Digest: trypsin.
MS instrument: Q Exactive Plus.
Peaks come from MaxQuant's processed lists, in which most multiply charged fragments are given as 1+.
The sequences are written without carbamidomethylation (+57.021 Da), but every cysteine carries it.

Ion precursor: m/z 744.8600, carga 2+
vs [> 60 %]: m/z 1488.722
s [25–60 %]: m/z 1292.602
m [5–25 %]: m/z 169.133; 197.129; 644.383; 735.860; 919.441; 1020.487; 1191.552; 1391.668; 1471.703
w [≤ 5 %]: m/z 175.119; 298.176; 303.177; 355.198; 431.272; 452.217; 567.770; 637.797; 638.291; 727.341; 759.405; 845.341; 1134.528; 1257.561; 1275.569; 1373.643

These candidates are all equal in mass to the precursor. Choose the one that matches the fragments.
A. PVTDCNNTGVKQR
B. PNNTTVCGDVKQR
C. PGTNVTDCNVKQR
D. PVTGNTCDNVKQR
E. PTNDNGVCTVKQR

D fits best. Matched b and y ions by option: 8 for A, 4 for B, 8 for C, 16 for D and 4 for E.

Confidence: strong, 90%
Labelled peaks:
175.119,y1
303.177,y2
431.272,y3
644.383,y5
759.405,y6
919.441,y7
1020.487,y8
1134.528,y9
567.770,y9^2
1191.552,y10
1292.602,y11
1391.668,y12
197.129,b2
298.176,b3
355.198,b4
845.341,b8
1275.569,y11-NH3
637.797,y11-H2O^2
638.291,y11-NH3^2
1373.643,y12-H2O
452.217,b5-NH3
169.133,a2
735.860,precursor-H2O^2
1488.722,precursor